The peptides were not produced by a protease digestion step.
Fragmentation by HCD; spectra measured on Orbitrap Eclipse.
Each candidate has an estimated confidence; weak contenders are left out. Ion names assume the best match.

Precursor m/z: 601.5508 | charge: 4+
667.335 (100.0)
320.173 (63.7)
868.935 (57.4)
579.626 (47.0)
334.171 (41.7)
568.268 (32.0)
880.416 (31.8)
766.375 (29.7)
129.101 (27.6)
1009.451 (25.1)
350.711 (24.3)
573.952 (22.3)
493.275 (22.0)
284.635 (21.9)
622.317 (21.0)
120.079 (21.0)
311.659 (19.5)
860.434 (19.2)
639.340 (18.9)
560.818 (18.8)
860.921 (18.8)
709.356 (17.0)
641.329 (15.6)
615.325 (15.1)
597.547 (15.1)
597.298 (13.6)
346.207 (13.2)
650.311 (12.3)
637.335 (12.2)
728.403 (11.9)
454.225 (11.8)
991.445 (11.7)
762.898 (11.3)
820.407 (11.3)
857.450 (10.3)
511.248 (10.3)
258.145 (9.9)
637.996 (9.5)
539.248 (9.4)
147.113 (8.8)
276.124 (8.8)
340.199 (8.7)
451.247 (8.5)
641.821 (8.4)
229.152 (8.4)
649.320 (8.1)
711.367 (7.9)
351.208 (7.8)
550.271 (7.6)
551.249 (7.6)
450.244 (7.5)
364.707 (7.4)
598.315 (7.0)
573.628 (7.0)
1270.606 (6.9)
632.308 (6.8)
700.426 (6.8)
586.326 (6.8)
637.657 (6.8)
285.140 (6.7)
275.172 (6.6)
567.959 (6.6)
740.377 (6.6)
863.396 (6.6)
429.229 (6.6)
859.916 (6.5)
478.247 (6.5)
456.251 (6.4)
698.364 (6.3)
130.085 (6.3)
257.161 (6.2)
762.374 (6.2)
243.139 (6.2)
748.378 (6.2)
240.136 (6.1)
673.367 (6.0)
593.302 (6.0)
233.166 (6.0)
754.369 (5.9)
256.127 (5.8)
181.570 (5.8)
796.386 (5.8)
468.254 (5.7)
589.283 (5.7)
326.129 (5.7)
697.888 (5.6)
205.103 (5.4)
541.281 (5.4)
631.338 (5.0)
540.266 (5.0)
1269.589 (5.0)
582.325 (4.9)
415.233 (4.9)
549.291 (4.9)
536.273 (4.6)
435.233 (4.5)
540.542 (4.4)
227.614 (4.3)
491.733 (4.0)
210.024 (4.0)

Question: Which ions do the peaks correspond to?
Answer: 147.113: y1 +K, 275.172: y2 +Q, 346.207: y3 +A, 493.275: y4 +F, 622.317: y5 +E, 311.659: y5++, 709.356: y6 +S, 766.375: y7 +G, 880.416: y8 +N, 1009.451: y9 +E, 1269.589: y11 +FI, 820.407: y15++, 868.935: y16++ +P, 579.626: y16+++, 454.225: b4, 227.614: b4++, 511.248: b5 +G, 256.127: b5++, 568.268: b6 +G, 284.635: b6++, 667.335: b7 +V, 334.171: b7++, 641.329: b13++, 129.101: y1-H2O, 130.085: y1-NH3, 257.161: y2-H2O, 258.145: y2-NH3, 863.396: y8-NH3, 991.445: y9-H2O, 754.369: y13-H2O++, 859.916: y16-H2O++, 551.249: b6-NH3, 276.124: b6-NH3++, 649.320: b7-H2O, 650.311: b7-NH3, 860.434: b10-H2O, 639.340: a7, 597.298: p-NH3++++, 326.129: GMH internal, 340.199: PGGK internal, 468.254: PGGKQ internal, 615.325: PGGKQF internal, 120.079: immonium F, 597.547: p-NH3++++ iso1

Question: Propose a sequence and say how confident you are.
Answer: KGMHGGVPGGKQFIENGSEFAQK
Est. probability: 0.99

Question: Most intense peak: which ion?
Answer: Assignment for m/z 667.335: b7, i.e. the first 7 residues (KGMHGGV), charge 1+.

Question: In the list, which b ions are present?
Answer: b4, b5, b6, b7 and b13.

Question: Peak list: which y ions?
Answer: y1, y2, y3, y4, y5, y6, y7, y8, y9, y11, y15 and y16.

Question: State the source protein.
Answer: Extracellular glycoprotein lacritin (LACRT, Q9GZZ8), residues 104 to 126.